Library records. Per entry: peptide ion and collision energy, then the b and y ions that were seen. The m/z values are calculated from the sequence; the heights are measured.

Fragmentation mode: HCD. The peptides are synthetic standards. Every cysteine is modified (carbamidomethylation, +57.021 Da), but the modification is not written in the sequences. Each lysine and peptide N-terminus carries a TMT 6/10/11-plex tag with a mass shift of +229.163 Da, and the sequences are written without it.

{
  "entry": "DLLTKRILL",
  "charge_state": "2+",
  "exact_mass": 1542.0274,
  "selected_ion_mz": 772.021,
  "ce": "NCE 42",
  "moz": [132.102, 245.186, 345.197, 436.318, 458.281, 486.842, 514.371, 515.339, 543.384, 571.365, 593.390, 599.926, 649.932, 672.413, 706.474, 871.629, 972.677, 1029.671, 1085.761, 1198.845],
  "y": [2, 4, 100, 3, 39, 4, 11, 5, 33, 37, 39, 60, 14, 13, 15, 5, 9, 4, 14, 33],
  "label": ["y1", "y2", "b1", "y5^2+", "b2", "y6^2+", "y4", "b5^2+", "y7^2+", "b3", "b6^2+", "y8^2+", "b7^2+", "b4", "b8^2+", "y5", "y6", "b5", "y7", "y8"]
}

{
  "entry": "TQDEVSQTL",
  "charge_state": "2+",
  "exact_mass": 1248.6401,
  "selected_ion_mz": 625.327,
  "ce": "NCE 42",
  "moz": [132.102, 233.150, 331.218, 459.276, 574.303, 676.351, 703.346, 802.414, 889.446, 1017.505],
  "y": [12, 17, 13, 16, 77, 9, 100, 19, 9, 2],
  "label": ["y1", "y2", "b1", "b2", "b3", "y6", "b4", "b5", "b6", "b7"]
}

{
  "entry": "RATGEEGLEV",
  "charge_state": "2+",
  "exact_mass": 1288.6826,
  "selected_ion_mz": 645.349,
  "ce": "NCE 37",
  "moz": [118.086, 247.129, 372.714, 386.271, 437.235, 457.308, 465.746, 522.288, 546.277, 586.809, 615.378, 744.420, 873.463, 930.484, 1043.568, 1172.611],
  "y": [10, 6, 24, 6, 35, 1, 100, 55, 1, 96, 2, 10, 11, 51, 16, 7],
  "label": ["y1", "y2", "b5^2+", "b1", "b6^2+", "b2", "b7^2+", "b8^2+", "y5", "b9^2+", "b4", "b5", "b6", "b7", "b8", "b9"]
}

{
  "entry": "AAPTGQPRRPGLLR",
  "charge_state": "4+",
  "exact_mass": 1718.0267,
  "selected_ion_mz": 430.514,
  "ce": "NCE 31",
  "moz": [175.119, 301.207, 372.244, 388.898, 449.937, 473.616, 555.361, 570.345, 627.366, 674.402],
  "y": [20, 20, 100, 30, 20, 20, 30, 10, 10, 20],
  "label": ["y1", "b1", "b2", "b9^3+", "y12^3+", "y13^3+", "y5", "b4", "b5", "y12^2+"]
}

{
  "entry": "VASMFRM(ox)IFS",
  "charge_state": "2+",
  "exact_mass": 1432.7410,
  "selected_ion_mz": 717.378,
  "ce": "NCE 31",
  "moz": [253.118, 329.239, 400.276, 461.263, 487.308, 534.780, 591.322, 618.348, 664.856, 765.417, 816.407, 1034.480, 1105.517],
  "y": [30, 95, 35, 55, 13, 20, 48, 34, 100, 16, 5, 12, 32],
  "label": ["y2", "b1", "b2", "b6^2+", "b3", "b7^2+", "b8^2+", "b4", "b9^2+", "b5", "y6", "y8", "y9"]
}

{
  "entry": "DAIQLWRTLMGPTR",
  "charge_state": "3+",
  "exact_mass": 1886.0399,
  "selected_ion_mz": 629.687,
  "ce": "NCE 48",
  "moz": [175.119, 276.167, 345.197, 373.219, 416.234, 430.241, 466.261, 529.318, 556.824, 559.300, 561.281, 607.348, 615.842, 657.377, 663.890, 674.365, 679.872, 729.410, 736.414, 757.921, 770.461, 771.932, 775.413, 956.540],
  "y": [77, 3, 56, 9, 100, 27, 1, 76, 11, 3, 20, 9, 2, 61, 8, 12, 2, 5, 2, 6, 22, 8, 20, 3],
  "label": ["y1", "y2", "b1", "y3", "b2", "y4", "y8^2+", "b3", "b7^2+", "y9^2+", "y5", "b8^2+", "y10^2+", "b4", "b9^2+", "y6", "y11^2+", "b10^2+", "y12^2+", "b11^2+", "b5", "y13^2+", "y7", "b6"]
}

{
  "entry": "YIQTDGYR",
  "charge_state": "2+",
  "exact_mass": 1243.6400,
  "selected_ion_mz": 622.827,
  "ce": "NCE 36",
  "moz": [175.119, 338.182, 393.234, 395.204, 506.318, 510.231, 611.278, 634.376, 735.424, 739.337, 850.451, 852.421, 907.472, 1070.536],
  "y": [25, 2, 26, 100, 20, 3, 3, 16, 5, 8, 52, 14, 18, 7],
  "label": ["y1", "y2", "b1", "y3", "b2", "y4", "y5", "b3", "b4", "y6", "b5", "y7", "b6", "b7"]
}